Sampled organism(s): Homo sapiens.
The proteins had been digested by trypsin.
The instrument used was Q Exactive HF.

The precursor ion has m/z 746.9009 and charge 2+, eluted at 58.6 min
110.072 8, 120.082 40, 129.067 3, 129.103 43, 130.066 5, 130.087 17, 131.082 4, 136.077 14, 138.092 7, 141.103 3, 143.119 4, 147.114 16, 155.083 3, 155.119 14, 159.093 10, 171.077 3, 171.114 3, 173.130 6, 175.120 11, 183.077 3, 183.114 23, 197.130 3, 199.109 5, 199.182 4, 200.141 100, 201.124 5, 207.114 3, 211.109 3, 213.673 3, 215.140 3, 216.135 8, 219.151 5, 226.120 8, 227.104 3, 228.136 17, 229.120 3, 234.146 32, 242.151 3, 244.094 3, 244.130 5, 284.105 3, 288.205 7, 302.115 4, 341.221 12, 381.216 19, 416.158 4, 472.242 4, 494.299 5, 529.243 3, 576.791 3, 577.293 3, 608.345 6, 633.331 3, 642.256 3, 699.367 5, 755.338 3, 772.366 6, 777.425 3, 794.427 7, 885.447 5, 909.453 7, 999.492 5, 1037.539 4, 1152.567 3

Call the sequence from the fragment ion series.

Precursor: m/z 746.9009; charge: 2+; neutral mass: 1491.787 Da.

From a start of water plus a proton (19.018), the y ions read from the C-terminal end:
y1 147.114: +128.096 = K
y2 234.146: +87.032 = S
y3 381.216: +147.070 = F
y4 494.299: +113.083 = L/I
y5 608.345: +114.046 = N
y6 794.427: +186.082 = W
y7 909.453: +115.026 = D
y8 1037.539: +128.086 = K
y9 1152.567: +115.028 = D
Gap between the last y ion and the whole peptide (MH+): 340.23 = a stretch that the mass alone does not identify

The b-ion series, read from the N-terminus, with a start of 1.007 (one proton):
b2 228.136: +227.129 = possibly A + R, or L/I + N, or Q + V
b3 341.221: +113.085 = L/I
b 699.367: +358.146 = a stretch that the mass alone does not identify
b 885.447: +186.080 = W
b 999.492: +114.045 = N

Partial sequence: {227.129}LDKDWNLFSK. Read L as L or I.

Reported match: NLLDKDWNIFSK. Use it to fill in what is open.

227.129: NL, 227.127 by calculation
Peptide mass: 1491.772 Da (calculated).

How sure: confident
Fragment assignments: 120.08 (imm(F)) | 129.10 (y1-H2O) | 130.09 (y1-NH3) | 147.11 (y1) | 159.09 (imm(W)) | 200.14 (a2) | 201.12 (int(LD-CO)) | 211.11 (b2-NH3) | 216.14 (y2-H2O) | 228.14 (b2) | 229.12 (int(LD)) | 234.15 (y2) | 244.13 (int(DK)) | 302.12 (int(DW)) | 341.22 (b3) | 381.22 (y3) | 416.16 (int(DWN)) | 472.24 (int(LDKD)) | 494.30 (y4) | 529.24 (int(DWNI)) | 576.79 (y9 2+) | 577.29 (y9 2+ M+1) | 608.35 (y5) | 633.33 (y10 2+) | 699.37 (b6) | 794.43 (y6) | 885.45 (b7) | 909.45 (y7) | 999.49 (b8) | 1037.54 (y8) | 1152.57 (y9)